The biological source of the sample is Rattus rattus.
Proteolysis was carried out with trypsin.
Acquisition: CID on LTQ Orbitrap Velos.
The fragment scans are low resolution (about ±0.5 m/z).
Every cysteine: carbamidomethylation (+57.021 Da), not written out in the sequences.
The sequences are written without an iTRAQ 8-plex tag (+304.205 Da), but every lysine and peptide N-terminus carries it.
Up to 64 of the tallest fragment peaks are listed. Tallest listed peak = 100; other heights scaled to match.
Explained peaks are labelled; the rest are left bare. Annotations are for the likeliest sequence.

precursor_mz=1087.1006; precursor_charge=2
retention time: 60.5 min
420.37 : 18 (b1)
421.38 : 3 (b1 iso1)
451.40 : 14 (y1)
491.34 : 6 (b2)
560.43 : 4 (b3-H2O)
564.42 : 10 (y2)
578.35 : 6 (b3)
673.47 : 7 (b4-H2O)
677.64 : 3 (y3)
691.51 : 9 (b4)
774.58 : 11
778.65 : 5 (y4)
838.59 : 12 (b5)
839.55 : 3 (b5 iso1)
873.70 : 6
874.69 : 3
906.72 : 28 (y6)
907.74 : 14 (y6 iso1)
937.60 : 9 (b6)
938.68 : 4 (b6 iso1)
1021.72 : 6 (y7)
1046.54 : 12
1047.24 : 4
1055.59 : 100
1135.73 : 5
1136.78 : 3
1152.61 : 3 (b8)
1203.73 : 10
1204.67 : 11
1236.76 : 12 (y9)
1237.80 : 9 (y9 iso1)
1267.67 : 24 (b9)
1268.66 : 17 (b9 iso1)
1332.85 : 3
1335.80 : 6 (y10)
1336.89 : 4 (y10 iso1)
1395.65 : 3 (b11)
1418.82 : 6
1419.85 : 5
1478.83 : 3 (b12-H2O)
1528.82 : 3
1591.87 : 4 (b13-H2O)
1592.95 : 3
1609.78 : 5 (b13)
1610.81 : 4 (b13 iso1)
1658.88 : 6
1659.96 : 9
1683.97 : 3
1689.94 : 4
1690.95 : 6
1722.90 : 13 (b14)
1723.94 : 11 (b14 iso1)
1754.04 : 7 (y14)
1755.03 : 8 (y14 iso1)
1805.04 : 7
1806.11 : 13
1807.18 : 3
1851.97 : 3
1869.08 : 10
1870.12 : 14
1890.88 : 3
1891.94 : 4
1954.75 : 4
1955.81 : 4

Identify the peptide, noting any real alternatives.
DASLM[+15.9949]VTNDGATILK
Chance of being right: 99%
Alternative assignments: none

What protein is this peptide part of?
T-complex protein 1 subunit beta (Cct2, Q5XIM9, Rattus norvegicus), residues 58 to 72.

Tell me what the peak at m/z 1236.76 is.
m/z 1236.76 is assigned as y9, that is, the last 9 residues (TNDGATILK), charge 1+.

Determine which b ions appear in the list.
b1, b2, b3, b4, b5, b6, b8, b9, b11, b13 and b14.

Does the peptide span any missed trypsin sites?
It has none.